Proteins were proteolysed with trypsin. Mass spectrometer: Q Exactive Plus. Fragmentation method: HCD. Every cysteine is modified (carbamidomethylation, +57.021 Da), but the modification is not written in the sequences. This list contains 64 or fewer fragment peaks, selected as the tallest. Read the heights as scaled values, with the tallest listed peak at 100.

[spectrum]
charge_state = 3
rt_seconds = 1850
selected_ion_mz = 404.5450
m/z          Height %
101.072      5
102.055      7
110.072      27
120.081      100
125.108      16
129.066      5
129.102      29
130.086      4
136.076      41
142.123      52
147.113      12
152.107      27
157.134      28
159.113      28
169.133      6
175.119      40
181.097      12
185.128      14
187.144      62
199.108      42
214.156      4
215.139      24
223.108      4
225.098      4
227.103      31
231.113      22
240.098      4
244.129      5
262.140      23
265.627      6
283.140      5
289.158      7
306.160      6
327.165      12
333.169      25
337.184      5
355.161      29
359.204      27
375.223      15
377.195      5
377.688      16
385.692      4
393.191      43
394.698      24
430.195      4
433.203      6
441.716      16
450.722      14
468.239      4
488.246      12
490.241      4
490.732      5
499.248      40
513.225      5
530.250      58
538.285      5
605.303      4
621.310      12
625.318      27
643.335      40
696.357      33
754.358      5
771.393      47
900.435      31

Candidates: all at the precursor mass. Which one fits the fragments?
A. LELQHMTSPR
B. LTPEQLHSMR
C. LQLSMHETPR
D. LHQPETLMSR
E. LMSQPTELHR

Option B, LTPEQLHSMR. How many b and y ions does each candidate match? 2 for A, 11 for B, 1 for C, 3 for D and 2 for E.

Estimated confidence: secure, 99%
Matched peaks:
  101.072 Imm-Q
  102.055 Imm-E
  110.072 Imm-H
  175.119 y_1
  181.097 internal-TP-H2O
  187.144 a_2
  199.108 internal-TP
  215.139 b_2
  225.098 internal-HS
  227.103 internal-PE
  265.627 y_4²⁺
  306.160 y_2
  333.169 y_8³⁺
  355.161 internal-PEQ
  377.195 y_6-H2O²⁺
  377.688 y_6-NH3²⁺
  393.191 y_3
  441.716 y_7-H2O²⁺
  450.722 y_7²⁺
  490.241 y_8-H2O²⁺
  490.732 y_8-NH3²⁺
  499.248 y_8²⁺
  513.225 y_4-NH3
  530.250 y_4
  605.303 internal-PEQLH
  625.318 y_5-H2O
  643.335 y_5
  771.393 y_6
  900.435 y_7